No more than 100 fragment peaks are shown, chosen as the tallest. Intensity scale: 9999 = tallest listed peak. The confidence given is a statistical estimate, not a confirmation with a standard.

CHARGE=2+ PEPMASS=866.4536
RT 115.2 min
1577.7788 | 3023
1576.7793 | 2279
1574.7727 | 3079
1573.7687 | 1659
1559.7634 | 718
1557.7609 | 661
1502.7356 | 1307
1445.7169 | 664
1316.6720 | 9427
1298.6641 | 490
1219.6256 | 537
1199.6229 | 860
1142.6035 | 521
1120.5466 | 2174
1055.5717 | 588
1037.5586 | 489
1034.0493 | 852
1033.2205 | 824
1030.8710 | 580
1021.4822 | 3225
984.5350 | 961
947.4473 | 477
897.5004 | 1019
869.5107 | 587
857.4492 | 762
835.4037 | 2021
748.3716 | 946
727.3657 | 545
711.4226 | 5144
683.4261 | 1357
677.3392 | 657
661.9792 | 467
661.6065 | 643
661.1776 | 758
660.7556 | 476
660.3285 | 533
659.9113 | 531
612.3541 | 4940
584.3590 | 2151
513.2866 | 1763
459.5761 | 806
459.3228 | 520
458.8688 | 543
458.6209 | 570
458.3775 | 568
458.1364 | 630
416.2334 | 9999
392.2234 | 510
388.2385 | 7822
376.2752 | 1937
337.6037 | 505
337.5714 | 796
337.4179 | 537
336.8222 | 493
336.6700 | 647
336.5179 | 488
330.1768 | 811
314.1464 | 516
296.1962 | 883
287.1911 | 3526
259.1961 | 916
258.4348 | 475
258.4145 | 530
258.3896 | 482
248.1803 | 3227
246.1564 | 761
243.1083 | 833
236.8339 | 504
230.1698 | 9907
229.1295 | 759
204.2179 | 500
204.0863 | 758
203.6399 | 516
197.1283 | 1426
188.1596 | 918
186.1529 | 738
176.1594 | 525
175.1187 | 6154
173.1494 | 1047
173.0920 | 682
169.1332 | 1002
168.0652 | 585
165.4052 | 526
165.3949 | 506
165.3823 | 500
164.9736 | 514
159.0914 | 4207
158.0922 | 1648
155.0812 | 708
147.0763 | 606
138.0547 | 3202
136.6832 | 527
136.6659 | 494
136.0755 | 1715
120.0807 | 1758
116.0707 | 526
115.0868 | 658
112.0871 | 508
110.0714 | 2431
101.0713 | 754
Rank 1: [TMT6plex]-GEPVVWSASGWTAR (99%)
Elemental formula: C76[13C]4H119N20[15N]O22; Precursor error: -1.0 ppm; Intensity explained: 62%; Backbone bonds with an ion: 12 of 13; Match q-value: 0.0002; Protein match: Peptide deformylase, mitochondrial (Pdf, S4R2K0); Residues: 185-198; Precursor neutral mass: 1730.893 Da
Marked peaks: 416.2334 is b2; 230.1698 is whole tag; 1316.6720 is y12; 388.2385 is a2; 175.1187 is y1; 711.4226 is b5; 612.3541 is b4; 159.0914 is Imm-W; 287.1911 is b1; 1021.4822 is y9; 1120.5466 is y10; 584.3590 is a4; 835.4037 is y8; 513.2866 is b3; 158.0922 is y1-17; 197.1283 is internal PV; 683.4261 is a5; 897.5004 is b6; 169.1332 is internal PV-28; 984.5350 is b7; 748.3716 is y7; 259.1961 is a1; 296.1962 is internal PVV; 1199.6229 is b10; 330.1768 is y3-17; 857.4492 is p-18(2+); 246.1564 is y2; 229.1295 is y2-17; 155.0812 is internal TA-18; 173.0920 is internal TA; 1445.7169 is y13; 677.3392 is y6; 1055.5717 is b8; 869.5107 is a6; 1219.6256 is y11; 1142.6035 is b9; 112.0871 is Imm-R-17; 1298.6641 is y12-18; 1037.5586 is b8-18

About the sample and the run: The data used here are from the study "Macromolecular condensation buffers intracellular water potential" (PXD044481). Organism of origin: Mus musculus. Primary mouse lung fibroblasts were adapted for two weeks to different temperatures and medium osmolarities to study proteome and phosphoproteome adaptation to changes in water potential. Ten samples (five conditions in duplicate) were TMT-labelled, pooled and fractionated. Experimental condition: material: primary lung fibroblasts; tmt channels: control, hypoosmotic, hyperosmotic, low temperature, high temperature (duplicates) mixed in one run. Proteolytic enzyme: trypsin. The instrument in this experiment was Q Exactive; ions were fragmented by HCD.